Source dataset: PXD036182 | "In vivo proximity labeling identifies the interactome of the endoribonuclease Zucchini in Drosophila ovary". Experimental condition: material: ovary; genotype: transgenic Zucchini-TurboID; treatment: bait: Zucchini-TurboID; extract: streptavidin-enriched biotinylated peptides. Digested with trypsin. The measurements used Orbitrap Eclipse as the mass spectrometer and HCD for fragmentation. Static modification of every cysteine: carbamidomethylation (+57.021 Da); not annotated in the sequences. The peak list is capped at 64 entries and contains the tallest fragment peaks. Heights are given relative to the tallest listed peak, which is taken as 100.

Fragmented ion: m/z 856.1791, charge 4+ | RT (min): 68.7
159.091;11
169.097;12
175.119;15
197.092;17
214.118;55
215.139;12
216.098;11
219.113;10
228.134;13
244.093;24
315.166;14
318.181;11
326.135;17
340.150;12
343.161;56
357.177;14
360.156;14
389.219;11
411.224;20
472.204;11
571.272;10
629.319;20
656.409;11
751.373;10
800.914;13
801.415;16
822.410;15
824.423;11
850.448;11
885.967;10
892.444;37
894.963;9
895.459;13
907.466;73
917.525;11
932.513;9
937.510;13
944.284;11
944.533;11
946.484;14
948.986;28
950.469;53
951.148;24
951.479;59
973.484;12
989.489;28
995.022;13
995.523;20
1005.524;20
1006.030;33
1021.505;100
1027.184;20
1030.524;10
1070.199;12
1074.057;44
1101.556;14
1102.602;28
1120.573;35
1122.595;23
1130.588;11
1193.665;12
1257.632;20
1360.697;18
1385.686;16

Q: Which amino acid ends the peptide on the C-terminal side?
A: Arginine (R)

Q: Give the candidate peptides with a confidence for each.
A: VNELDMPFDTIHLIGQNVGAHVAGAAAQEFTR - 99%

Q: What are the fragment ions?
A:
- y1, 175.119
- b2-NH3, 197.092
- b2, 214.118
- internal TI, 215.139
- internal NE-CO, 216.098
- internal VGA, 228.134
- internal NE, 244.093
- a3, 315.166
- b3-NH3, 326.135
- b3, 343.161
- internal NEL, 357.177
- internal LDM, 360.156
- internal NELD, 472.204
- b5, 571.272
- y12^2+, 629.319
- y6, 751.373
- y7, 822.410
- y18^2+, 892.444
- y26^3+, 907.466
- y19^2+, 948.986
- y9, 950.469
- y27^3+, 951.148
- y27^3+ M+1, 951.479
- y28^3+, 989.489
- y20^2+, 1005.524
- y20^2+ M+1, 1006.030
- y10, 1021.505
- y29^3+, 1027.184
- y30^3+, 1070.199
- y21^2+, 1074.057
- y11, 1120.573
- y12, 1257.632
- y26^2+, 1360.697
- y14, 1385.686